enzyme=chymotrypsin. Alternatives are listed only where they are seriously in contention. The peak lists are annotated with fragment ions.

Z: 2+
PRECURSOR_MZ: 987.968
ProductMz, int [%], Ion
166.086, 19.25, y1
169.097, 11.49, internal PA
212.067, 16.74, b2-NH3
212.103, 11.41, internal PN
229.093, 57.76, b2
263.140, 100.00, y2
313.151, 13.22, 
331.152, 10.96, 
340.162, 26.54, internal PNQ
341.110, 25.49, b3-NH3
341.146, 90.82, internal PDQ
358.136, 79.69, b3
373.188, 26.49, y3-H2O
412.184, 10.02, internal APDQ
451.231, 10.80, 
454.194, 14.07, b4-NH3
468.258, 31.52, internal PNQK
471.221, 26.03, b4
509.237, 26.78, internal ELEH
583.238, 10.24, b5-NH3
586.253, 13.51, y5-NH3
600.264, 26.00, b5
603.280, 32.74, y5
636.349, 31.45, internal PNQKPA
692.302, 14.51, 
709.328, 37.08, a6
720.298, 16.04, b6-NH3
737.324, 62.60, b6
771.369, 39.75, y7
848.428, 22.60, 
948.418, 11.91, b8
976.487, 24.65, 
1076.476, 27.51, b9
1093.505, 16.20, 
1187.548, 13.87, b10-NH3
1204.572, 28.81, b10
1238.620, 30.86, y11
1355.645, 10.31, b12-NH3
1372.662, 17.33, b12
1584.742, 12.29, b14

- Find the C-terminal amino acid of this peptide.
  F (phenylalanine).

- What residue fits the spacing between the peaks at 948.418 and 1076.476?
  The peaks are 128.058 apart, matching glutamine (Q) with residue mass 128.059.

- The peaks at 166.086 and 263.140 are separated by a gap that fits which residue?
  A difference of 97.054 is observed; it matches proline (P), residue mass 97.053.

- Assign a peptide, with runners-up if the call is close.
  NNELEHPNQKPAPDQPF (secure)

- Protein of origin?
  Probable holocytochrome-c-type synthase (cchl-1, P53703), residues 70 to 86.